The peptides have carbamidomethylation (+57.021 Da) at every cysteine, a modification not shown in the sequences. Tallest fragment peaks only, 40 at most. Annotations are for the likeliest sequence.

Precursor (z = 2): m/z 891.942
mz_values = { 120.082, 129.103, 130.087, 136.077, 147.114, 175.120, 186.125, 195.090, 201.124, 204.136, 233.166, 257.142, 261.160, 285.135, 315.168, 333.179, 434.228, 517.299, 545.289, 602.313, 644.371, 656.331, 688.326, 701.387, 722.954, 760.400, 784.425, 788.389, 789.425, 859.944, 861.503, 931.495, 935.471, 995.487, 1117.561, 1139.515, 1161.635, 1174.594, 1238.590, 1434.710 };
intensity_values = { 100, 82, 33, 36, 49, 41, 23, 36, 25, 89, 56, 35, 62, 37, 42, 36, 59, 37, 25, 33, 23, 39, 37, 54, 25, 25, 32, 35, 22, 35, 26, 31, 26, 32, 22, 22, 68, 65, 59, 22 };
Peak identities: 120.082: immonium F; 204.136: y2; 129.103: y1-H2O; 1174.594: y11-CH4SO; 261.160: b2; 1238.590: y11; 434.228: y4; 233.166: a2; 701.387: y7; 147.114: y1; 315.168: y3-H2O; 656.331: y12-CH4SO 2+; 688.326: y12 2+; 285.135: internal FH; 517.299: a4; 333.179: y3; 195.090: internal HG; 859.944: precursor-CH4SO 2+; 257.142: internal FH-CO; 788.389: b6; 602.313: b5; 130.087: y1-NH3; 784.425: y8-CH4SO; 995.487: y9; 931.495: y9-CH4SO; 935.471: b7; 545.289: b4; 760.400: a6; 186.125: y2-H2O; 644.371: y6; 1139.515: b9
Plausible peptides:
- IFFHGWFM(+15.99)GPLTEGK (near certain)
Elemental formula: C87H119N19O20S
Cleavages seen: 12 of 14
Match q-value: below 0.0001
Order not fixed by the main ion series: I1-F2, P10-L11

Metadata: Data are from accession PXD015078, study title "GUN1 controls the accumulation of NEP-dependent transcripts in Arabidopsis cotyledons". Organism: Arabidopsis thaliana. The sample: strain: Col-0; genotype: wild type; material: seedlings (cotyledons); treatment: lincomycin; time: 6 days after sowing; extract: soluble protein fraction. Proteins were subjected to digestion with trypsin. Instrument used: Q Exactive.